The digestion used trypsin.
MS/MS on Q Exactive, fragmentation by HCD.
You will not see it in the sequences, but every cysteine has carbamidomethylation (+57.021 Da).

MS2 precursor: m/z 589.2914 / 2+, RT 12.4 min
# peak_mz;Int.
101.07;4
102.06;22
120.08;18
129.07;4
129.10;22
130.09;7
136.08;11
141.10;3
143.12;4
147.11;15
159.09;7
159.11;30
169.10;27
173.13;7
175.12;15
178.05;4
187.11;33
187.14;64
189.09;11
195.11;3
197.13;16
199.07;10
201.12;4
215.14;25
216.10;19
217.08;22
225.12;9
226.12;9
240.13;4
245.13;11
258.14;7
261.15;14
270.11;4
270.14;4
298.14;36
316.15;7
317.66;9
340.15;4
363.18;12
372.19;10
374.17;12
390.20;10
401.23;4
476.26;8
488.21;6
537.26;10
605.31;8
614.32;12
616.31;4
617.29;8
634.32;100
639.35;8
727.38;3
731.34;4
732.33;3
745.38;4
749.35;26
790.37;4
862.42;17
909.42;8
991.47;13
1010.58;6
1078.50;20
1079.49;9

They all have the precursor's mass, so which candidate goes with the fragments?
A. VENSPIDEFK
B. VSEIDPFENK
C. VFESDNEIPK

B
The number of matched b and y ions is 2 for A, 12 for B and 2 for C.

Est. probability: 0.99
Fragment annotation:
ion	m/z
immonium E	102.06
immonium F	120.08
y1-H2O	129.10
y1-NH3	130.09
y1	147.11
a2	159.11
b2-H2O	169.10
b2	187.11
SE-CO internal	189.09
SE-H2O internal	199.07
SE internal	217.08
PF internal	245.13
y2	261.15
b3-H2O	298.14
b3	316.15
y5²⁺	317.66
y3-H2O	372.19
PFE internal	374.17
y3	390.20
PFEN internal	488.21
y4	537.26
y5-H2O	616.31
y5-NH3	617.29
y5	634.32
y6-H2O	731.34
y6	749.35
y7	862.42
y8	991.47
y9	1078.50